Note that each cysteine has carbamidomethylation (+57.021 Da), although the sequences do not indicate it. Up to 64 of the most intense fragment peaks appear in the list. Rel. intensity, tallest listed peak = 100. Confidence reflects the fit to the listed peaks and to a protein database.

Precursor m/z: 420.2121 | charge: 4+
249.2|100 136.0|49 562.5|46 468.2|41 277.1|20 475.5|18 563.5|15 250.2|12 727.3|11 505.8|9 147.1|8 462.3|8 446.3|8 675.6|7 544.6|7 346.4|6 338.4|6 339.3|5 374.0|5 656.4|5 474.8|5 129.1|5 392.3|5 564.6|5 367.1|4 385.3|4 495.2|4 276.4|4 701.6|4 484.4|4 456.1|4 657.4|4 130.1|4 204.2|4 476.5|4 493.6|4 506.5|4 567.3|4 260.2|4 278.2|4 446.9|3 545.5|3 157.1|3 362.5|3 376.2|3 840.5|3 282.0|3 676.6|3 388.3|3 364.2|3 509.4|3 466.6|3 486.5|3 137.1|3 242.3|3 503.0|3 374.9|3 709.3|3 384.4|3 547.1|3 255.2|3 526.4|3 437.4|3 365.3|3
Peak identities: 260.2 -> y2 | 388.3 -> y3 | 475.5 -> y4 | 562.5 -> y5 | 675.6 -> y6 | 468.2 -> y12 3+ | 277.1 -> b2 | 437.4 -> b3 | 249.2 -> a2 | 136.0 -> immonium Y | 476.5 -> y4 M+1 | 563.5 -> y5 M+1 | 676.6 -> y6 M+1
Ranked matches:
1. YICDHQDALSSKLK - 99%
Mods: only the fixed ones
Monoisotopic mass: 1676.8192 Da
Precursor mass error: +0.1 ppm
Share of listed intensity explained: 58%
Precursor neutral mass: 1676.819 Da
Residues whose order the peaks leave open: Y1-I2, D4-A8, L13-K14

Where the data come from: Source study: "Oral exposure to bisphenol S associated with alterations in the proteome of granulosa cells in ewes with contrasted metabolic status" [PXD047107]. The sample comes from Ovis aries. Conditions of this sample: strain: Ile-de-France; material: granulosa cells from preovulatory follicles; fraction: gel band 2. Proteins were subjected to digestion with trypsin. Instrument used: LTQ Orbitrap Velos. Fragment tolerance: 0.5 m/z.